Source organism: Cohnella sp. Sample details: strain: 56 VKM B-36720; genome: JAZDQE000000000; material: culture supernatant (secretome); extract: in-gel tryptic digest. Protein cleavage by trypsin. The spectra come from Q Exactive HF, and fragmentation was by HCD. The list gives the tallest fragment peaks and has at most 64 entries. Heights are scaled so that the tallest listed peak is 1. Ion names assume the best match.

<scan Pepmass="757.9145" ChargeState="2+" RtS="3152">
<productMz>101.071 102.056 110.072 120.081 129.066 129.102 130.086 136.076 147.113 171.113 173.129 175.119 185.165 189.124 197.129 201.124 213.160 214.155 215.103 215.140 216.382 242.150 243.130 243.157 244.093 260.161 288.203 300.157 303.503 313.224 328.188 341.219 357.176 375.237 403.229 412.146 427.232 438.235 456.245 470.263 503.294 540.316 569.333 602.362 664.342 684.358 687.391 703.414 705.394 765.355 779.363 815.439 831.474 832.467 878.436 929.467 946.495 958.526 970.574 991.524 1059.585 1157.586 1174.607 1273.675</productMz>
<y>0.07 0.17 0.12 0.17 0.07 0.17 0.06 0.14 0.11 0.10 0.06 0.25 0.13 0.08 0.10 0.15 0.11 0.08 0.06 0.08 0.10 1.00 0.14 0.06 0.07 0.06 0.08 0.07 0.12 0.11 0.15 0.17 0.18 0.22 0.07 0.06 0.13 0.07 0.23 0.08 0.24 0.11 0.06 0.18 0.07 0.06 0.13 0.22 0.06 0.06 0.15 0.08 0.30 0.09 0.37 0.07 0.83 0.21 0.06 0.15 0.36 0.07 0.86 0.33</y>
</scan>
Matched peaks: 175.119 [y1 +R], 288.203 [y2 +I], 375.237 [y3 +S], 503.294 [y4 +Q], 602.362 [y5 +V], 703.414 [y6 +T], 831.474 [y7 +Q], 946.495 [y8 +D], 1059.585 [y9 +I], 1174.607 [y10 +D], 1273.675 [y11 +V], 129.066 [b2 +GA], 242.150 [b3 +I], 341.219 [b4 +V], 456.245 [b5 +D], 569.333 [b6 +I], 684.358 [b7 +D], 929.467 [y8-NH3], 1157.586 [y10-NH3], 438.235 [b5-H2O], 101.071 [a2], 214.155 [a3], 313.224 [a4], 173.129 [int TV-CO], 185.165 [int IV-CO], 201.124 [int TV], 213.160 [int IV], 215.103 [int VD], 244.093 [int DQ], 328.188 [int IVD], 357.176 [int IDQ]
Sequences that fit:
- GAIVDIDQTVQSIR - very high
PTMs: none; Precursor mass error: +2.9 ppm; Share of listed intensity explained: 65%; Backbone bonds with an ion: 12 of 13